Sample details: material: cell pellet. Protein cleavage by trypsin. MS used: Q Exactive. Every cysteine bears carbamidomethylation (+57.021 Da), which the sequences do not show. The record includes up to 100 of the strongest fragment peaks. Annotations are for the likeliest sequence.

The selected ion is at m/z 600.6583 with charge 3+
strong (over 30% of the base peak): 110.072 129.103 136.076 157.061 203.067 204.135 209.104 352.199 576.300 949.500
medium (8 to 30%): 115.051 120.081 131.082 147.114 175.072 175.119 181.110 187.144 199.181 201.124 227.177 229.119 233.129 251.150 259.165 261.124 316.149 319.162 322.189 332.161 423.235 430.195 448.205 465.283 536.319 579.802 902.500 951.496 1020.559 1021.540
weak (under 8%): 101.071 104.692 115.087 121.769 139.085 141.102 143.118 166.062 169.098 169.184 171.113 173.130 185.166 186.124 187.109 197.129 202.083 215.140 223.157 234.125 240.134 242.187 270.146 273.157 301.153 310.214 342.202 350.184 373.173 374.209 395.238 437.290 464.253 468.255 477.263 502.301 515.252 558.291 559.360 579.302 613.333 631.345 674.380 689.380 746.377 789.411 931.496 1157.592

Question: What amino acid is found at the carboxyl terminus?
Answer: K = lysine.

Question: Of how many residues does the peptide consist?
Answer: Number of residues: 16.

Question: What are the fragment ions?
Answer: 147.114: y1 | 204.135: y2 | 319.162: y3 | 448.205: y4 | 576.300: y5 | 689.380: y6 | 949.500: y8 | 1157.592: y10 | 579.302: y10 2+ | 203.067: b2 | 316.149: b3 | 129.103: y1-H2O | 186.124: y2-H2O | 187.109: y2-NH3 | 301.153: y3-H2O | 430.195: y4-H2O | 558.291: y5-H2O | 931.496: y8-H2O | 175.072: a2 | 322.189: int. LHA | 332.161: int. APY | 342.202: int. DII | 352.199: int. TLH | 373.173: int. KEN[Deamidated] | 374.209: int. PYI | 423.235: int. TLHA | 465.283: int. ITLH | 502.301: int. PYIK | 631.345: int. PYIKE | 746.377: int. PYIKEN[Deamidated] | 110.072: immonium H | 136.076: immonium Y

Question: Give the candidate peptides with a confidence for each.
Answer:
1) SDIITLHAPYIKEN[Deamidated]GK	99%

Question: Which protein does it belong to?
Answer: 4-phosphoerythronate dehydrogenase (pdxB, A0A0B7GX89, Treponema phagedenis), residues 199 to 214.

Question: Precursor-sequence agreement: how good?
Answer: Expected m/z 600.6561; deviation +3.6 ppm.

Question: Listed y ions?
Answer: y1, y2, y3, y4, y5, y6, y8 and y10.

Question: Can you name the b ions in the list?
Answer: b2 and b3.